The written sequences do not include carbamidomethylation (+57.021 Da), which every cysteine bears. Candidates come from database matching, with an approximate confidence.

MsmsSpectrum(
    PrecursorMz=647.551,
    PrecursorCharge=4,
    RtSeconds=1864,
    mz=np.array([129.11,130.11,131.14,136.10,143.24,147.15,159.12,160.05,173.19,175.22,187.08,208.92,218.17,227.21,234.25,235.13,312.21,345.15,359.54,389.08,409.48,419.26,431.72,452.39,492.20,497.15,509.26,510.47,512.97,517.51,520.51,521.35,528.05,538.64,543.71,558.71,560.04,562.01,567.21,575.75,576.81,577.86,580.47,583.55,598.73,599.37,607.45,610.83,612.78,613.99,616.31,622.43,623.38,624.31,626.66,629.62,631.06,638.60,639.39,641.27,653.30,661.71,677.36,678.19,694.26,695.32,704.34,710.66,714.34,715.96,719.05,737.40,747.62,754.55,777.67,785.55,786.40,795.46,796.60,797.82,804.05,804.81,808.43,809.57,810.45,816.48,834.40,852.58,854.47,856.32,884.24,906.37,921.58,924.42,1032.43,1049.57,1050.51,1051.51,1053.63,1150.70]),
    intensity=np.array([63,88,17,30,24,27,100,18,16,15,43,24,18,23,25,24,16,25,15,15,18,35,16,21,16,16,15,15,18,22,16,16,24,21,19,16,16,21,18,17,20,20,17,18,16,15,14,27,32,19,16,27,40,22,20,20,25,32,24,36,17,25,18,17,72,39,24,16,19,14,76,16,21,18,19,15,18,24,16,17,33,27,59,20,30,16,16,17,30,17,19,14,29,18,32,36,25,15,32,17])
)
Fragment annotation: y1 +K (147.15), y2 +S (234.25), y5 +MKE (622.43), y6 +D (737.40), y7 +A (808.43), y8 +I (921.58), y10 +GA (1049.57), y11 +T (1150.70), y13++ +GN (661.71), y14++ +D (719.05), y16++ +GI (804.05), y17++ +T (854.47), b5 (509.26), b6 +N (623.38), b7 +A (694.26), y1-H2O (129.11), b5-NH3 (492.20), imm W (159.12), b6 M+1 (624.31), b7 M+1 (695.32), y7 M+1 (809.57), y10 M+1 (1050.51)
ID: HANGENAWTGIDGNTGAIADMKESK
Estimated confidence: very strong, 99%
Calculated monoisotopic mass: 2586.1769 Da | Explained intensity: 33% | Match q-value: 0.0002 | Measured neutral mass: 2586.175 Da

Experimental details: Sample: Arabidopsis thaliana. Conditions of this sample: treatment: mock; material: seedlings; time: 2 h treatment; extract: anti-GFP immunoprecipitate, MAKR5 gel band 60-100 kDa. Protease used: trypsin. The instrument used was Orbitrap Fusion. Fragment m/z values are accurate only to about 0.5.